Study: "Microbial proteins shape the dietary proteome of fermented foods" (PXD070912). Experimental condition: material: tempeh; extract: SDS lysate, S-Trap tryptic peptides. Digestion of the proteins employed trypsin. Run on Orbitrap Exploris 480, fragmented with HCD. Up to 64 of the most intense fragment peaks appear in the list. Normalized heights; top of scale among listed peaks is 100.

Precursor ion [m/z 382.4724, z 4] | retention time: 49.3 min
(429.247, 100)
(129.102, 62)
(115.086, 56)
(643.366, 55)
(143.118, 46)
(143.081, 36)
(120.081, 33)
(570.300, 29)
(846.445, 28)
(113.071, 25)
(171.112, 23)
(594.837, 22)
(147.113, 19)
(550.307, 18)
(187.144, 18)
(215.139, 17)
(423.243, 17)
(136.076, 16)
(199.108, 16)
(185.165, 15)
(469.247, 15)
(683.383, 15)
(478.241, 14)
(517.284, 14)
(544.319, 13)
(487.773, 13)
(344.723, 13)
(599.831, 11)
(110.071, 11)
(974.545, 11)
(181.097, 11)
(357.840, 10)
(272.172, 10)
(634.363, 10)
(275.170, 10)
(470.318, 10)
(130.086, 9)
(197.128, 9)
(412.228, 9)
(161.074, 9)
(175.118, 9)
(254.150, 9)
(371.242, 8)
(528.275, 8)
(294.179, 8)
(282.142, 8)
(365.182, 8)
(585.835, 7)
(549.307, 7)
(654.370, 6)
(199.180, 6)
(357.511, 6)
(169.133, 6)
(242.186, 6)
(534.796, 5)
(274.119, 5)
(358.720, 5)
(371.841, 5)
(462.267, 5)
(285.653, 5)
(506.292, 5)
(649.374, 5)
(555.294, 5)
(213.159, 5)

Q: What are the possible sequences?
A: AAVPTIKYLTGHGAK - near certain, 99%

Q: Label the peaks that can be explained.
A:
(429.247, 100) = y12^3
(129.102, 62) = y1-18
(115.086, 56) = a2
(643.366, 55) = y12^2
(143.118, 46) = int(AV-28)
(143.081, 36) = b2
(120.081, 33) = unknown
(570.300, 29) = y6
(846.445, 28) = y8
(113.071, 25) = unknown
(171.112, 23) = int(AV)
(594.837, 22) = y11^2
(147.113, 19) = y1
(550.307, 18) = unknown
(187.144, 18) = int(TI-28)
(215.139, 17) = int(TI)
(423.243, 17) = unknown
(136.076, 16) = Y immonium
(199.108, 16) = int(PT)
(185.165, 15) = unknown
(469.247, 15) = y5
(683.383, 15) = y7
(478.241, 14) = unknown
(517.284, 14) = unknown
(544.319, 13) = y10^2
(487.773, 13) = y9^2
(344.723, 13) = unknown
(599.831, 11) = unknown
(110.071, 11) = H immonium
(974.545, 11) = y9
(181.097, 11) = int(PT-18)
(357.840, 10) = unknown
(272.172, 10) = unknown
(634.363, 10) = y12-18^2
(275.170, 10) = y3
(470.318, 10) = unknown
(130.086, 9) = y1-17
(197.128, 9) = int(VP)
(412.228, 9) = y4
(161.074, 9) = unknown
(175.118, 9) = unknown
(254.150, 9) = unknown
(371.242, 8) = unknown
(528.275, 8) = unknown
(294.179, 8) = unknown
(282.142, 8) = unknown
(365.182, 8) = unknown
(585.835, 7) = y11-18^2
(549.307, 7) = unknown
(654.370, 6) = unknown
(199.180, 6) = unknown
(357.511, 6) = unknown
(169.133, 6) = int(VP-28)
(242.186, 6) = int(IK)
(534.796, 5) = unknown
(274.119, 5) = unknown
(358.720, 5) = unknown
(371.841, 5) = unknown
(462.267, 5) = y13^3
(285.653, 5) = y6^2
(506.292, 5) = unknown
(649.374, 5) = unknown
(555.294, 5) = unknown
(213.159, 5) = unknown